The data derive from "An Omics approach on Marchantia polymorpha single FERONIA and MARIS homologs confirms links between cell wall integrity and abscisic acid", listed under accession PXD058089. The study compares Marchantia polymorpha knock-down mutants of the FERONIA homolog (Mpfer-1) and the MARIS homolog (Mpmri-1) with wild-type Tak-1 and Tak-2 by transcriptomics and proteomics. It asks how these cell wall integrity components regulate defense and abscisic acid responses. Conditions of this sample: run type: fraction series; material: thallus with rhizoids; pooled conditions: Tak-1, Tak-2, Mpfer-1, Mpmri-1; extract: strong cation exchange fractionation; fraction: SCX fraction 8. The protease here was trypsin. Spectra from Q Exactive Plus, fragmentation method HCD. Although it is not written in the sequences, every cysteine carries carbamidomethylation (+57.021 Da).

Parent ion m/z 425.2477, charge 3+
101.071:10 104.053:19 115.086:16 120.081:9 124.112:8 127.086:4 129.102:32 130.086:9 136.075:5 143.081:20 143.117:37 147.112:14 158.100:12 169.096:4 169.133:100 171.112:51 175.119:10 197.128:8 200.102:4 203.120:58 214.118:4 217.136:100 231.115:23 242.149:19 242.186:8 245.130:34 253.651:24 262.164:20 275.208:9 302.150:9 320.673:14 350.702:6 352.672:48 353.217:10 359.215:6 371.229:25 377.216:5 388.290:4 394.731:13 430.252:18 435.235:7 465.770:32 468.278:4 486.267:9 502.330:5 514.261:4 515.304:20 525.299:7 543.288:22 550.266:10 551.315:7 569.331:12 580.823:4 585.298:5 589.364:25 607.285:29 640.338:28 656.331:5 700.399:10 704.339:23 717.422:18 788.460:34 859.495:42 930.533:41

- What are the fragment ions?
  [(101.071, "imm Q"), (104.053, "imm M"), (129.102, "y1-H2O"), (130.086, "y1-NH3"), (147.112, "y1"), (214.118, "AAA internal"), (217.136, "a2"), (242.149, "VAA internal"), (245.130, "b2"), (275.208, "y2"), (302.150, "MVA internal"), (350.702, "y6-NH3 2+"), (359.215, "y6 2+"), (388.290, "y3"), (394.731, "y7 2+"), (430.252, "y8 2+"), (465.770, "y9 2+"), (486.267, "b5"), (502.330, "y4"), (515.304, "y10 2+"), (580.823, "y11 2+"), (589.364, "y5"), (700.399, "y6-NH3"), (717.422, "y6"), (788.460, "y7"), (859.495, "y8"), (930.533, "y9")]

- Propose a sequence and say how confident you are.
  IMVAAAQSNLKK (prob. 99%)

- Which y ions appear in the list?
  y1, y2, y3, y4, y5, y6, y7, y8, y9, y10 and y11.

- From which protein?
  Aldehyde dehydrogenase domain-containing protein (AXG93_3825s1230, A0A176W9A7), residues 306 to 317.

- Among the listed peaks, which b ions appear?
  b2 and b5.

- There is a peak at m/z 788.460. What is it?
  m/z 788.460 represents y7, namely the last 7 residues (AQSNLKK), charge 1+.